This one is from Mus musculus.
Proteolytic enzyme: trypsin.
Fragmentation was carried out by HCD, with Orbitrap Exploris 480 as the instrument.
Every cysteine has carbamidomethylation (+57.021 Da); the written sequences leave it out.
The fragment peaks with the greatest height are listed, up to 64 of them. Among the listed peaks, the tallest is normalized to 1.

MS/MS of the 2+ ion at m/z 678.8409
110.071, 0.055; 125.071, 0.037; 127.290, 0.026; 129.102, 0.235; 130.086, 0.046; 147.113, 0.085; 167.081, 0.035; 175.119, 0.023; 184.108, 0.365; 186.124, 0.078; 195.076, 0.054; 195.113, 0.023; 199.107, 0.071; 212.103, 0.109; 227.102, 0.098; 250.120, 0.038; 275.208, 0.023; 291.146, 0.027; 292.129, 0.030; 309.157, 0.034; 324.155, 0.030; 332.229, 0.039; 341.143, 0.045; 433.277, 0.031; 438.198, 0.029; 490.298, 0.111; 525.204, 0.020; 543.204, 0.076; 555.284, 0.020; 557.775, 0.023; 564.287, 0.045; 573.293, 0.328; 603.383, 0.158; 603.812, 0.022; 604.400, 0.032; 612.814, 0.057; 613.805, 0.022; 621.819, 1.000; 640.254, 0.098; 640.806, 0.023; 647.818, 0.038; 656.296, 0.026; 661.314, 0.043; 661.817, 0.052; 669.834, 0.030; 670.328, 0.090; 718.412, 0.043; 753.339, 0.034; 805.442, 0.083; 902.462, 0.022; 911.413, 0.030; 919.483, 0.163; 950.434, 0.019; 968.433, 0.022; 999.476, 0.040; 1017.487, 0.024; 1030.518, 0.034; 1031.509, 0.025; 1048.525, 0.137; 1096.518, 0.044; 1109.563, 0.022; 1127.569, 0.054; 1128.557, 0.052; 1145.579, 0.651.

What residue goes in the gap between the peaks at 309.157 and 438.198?
The step is 129.041; glutamate (E) has residue mass 129.043 and matches it.

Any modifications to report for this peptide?
Negative.

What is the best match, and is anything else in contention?
1) NPPENSDIGTGKK	high, 99%

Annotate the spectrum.
ion	m/z
y_1	147.113
y_2	275.208
y_3	332.229
y_4	433.277
y_5	490.298
y_6	603.383
y_7	718.412
y_8	805.442
y_9	919.483
y_10	1048.525
y_11	1145.579
y_11++	573.293
y_12++	621.819
b_2	212.103
b_3	309.157
b_4	438.198
y_1-H2O	129.102
y_1-NH3	130.086
y_9-NH3	902.462
y_10-H2O	1030.518
y_10-NH3	1031.509
y_11-H2O	1127.569
y_11-NH3	1128.557
y_11-H2O++	564.287
y_12-H2O++	612.814
b_2-NH3	195.076
b_3-H2O	291.146
b_3-NH3	292.129
a_2	184.108
parent-H2O++	669.834
parent-NH3++	670.328
int GK	186.124
int PP	195.113
int PE-CO	199.107
int PE	227.102
int PPE	324.155
int PEN	341.143
int PENSD	543.204
int PPENSD	640.254